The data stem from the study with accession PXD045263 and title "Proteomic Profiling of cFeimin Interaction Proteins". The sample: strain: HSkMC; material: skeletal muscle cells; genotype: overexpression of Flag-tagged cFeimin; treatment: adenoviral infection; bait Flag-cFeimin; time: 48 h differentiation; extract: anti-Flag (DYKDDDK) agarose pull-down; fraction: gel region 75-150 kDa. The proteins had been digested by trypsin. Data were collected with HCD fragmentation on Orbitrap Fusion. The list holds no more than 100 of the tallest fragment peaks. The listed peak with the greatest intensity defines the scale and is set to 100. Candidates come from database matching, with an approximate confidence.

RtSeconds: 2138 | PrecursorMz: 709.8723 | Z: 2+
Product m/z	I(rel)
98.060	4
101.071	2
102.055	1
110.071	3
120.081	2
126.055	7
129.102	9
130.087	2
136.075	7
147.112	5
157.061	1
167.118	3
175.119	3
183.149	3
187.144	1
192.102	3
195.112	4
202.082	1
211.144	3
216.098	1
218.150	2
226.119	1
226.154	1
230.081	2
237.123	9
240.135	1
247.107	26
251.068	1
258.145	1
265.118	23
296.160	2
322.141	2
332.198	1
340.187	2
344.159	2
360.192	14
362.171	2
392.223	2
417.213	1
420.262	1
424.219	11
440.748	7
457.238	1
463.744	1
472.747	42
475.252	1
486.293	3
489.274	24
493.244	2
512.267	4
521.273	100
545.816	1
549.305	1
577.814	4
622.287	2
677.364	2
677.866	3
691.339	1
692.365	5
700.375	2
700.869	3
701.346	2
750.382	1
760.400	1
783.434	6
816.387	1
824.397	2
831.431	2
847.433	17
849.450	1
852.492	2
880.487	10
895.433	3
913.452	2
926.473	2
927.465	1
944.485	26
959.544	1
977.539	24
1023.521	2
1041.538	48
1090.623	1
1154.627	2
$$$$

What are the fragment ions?
y1 +K (147.11) | y2 +A (218.15) | y4 +QM[Oxidation] (493.24) | y5 +E (622.29) | y6 +K (750.38) | y7 +P (847.43) | y7++ (424.22) | y8 +P (944.49) | y8++ (472.75) | y9 +P (1041.54) | y9++ (521.27) | y10 +I (1154.63) | y10++ (577.81) | b2 +YT (265.12) | b4 +IP (475.25) | y1-H2O (129.10) | y1-NH3 (130.09) | y7-CH4SO (783.43) | y7-CH4SO++ (392.22) | y8-CH4SO (880.49) | y8-H2O (926.47) | y8-NH3 (927.47) | y8-CH4SO++ (440.75) | y9-CH4SO (977.54) | y9-H2O (1023.52) | y9-CH4SO++ (489.27) | y9-H2O++ (512.27) | y10-CH4SO (1090.62) | y10-CH4SO++ (545.82) | b2-H2O (247.11) | b3-H2O (360.19) | a2 (237.12) | parent-CH4SO++ (677.87) | parent-H2O++ (700.87) | internal PP-CO (167.12) | internal IP-CO (183.15) | internal PP (195.11) | internal IP (211.14) | internal PK (226.15) | internal KE-H2O (240.14) | internal KE (258.15) | internal PPPK (420.26) | internal PPPKE (549.31) | internal PPPKEQ (677.36) | immonium Q (101.07) | immonium E (102.06) | immonium Y (136.08)

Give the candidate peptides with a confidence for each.
  YTIPPPKEQM[Oxidation]AK, confident

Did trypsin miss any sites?
No cut occurred after K7, so the count is 1.

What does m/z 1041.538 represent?
Ion y9 is the peak at m/z 1041.538: the last 9 residues (PPPKEQMAK), charge 1+.

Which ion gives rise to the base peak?
The peak at m/z 521.273 belongs to y9++, i.e. the last 9 residues (PPPKEQMAK), charge 2+.

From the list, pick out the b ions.
b2 and b4.